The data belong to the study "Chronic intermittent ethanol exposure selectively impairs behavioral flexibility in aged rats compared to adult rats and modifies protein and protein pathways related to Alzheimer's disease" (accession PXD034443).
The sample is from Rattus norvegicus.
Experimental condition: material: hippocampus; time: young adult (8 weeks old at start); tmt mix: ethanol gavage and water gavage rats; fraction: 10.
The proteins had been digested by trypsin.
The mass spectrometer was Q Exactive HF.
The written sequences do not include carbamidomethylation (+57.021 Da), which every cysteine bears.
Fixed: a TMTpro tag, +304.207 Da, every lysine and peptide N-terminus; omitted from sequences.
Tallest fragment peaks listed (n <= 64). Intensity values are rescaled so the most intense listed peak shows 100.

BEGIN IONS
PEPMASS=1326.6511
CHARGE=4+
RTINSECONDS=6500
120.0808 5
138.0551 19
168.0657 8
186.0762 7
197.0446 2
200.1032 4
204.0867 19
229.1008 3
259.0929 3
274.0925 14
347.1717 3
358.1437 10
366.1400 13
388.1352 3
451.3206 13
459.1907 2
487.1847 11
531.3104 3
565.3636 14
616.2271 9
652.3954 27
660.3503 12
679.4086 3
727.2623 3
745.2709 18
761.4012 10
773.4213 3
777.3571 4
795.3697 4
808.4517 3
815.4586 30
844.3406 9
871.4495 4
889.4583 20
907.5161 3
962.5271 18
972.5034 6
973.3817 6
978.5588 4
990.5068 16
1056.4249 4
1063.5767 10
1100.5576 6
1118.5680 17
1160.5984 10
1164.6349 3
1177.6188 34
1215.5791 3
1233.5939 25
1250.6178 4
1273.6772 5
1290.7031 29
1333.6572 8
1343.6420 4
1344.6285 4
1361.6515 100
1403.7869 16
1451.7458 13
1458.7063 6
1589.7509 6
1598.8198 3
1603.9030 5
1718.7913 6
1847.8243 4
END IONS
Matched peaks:
* 451.3206 = y1 +K
* 565.3636 = y2 +N
* 652.3954 = y3 +S
* 815.4586 = y4 +Y
* 962.5271 = y5 +F
* 1063.5767 = y6 +T
* 1177.6188 = y7 +N
* 1290.7031 = y8 +I
* 1403.7869 = y9 +I
* 1603.9030 = y11 +SL
* 531.3104 = b2 +PE
* 660.3503 = b3 +E
* 761.4012 = b4 +T
* 889.4583 = b5 +Q
* 990.5068 = b6 +T
* 1118.5680 = b7 +Q
* 1233.5939 = b8 +D
* 1361.6515 = b9 +Q
* 1458.7063 = b10 +P
* 1589.7509 = b11 +M
* 1718.7913 = b12 +E
* 1847.8243 = b13 +E
* 1160.5984 = y7-NH3
* 1273.6772 = y8-NH3
* 871.4495 = b5-H2O
* 972.5034 = b6-H2O
* 1100.5576 = b7-H2O
* 1215.5791 = b8-H2O
* 1343.6420 = b9-H2O
* 1344.6285 = b9-NH3
* 1333.6572 = a9
* 200.1032 = internal QA
* 229.1008 = internal PM
* 259.0929 = internal EE
* 347.1717 = internal AFQ
* 358.1437 = internal PME
* 388.1352 = internal EEE
* 487.1847 = internal PMEE
* 616.2271 = internal PMEEE
* 745.2709 = internal PMEEEE
* 120.0808 = Imm-F
Top hit: PEETQTQDQPMEEEEVETFAFQAEIAQLM[+15.9949]SLIINTFYSNK, good; else EPETQTQDQPMEEEEVETFAFQAEIAQLM[+15.9949]SLIINTFYSNK, speculative
The order of two neighbouring residues is in doubt.
Modified residues: oxidation on M29; Calculated monoisotopic mass: 5302.5711 Da; Mass error: +0.8 ppm; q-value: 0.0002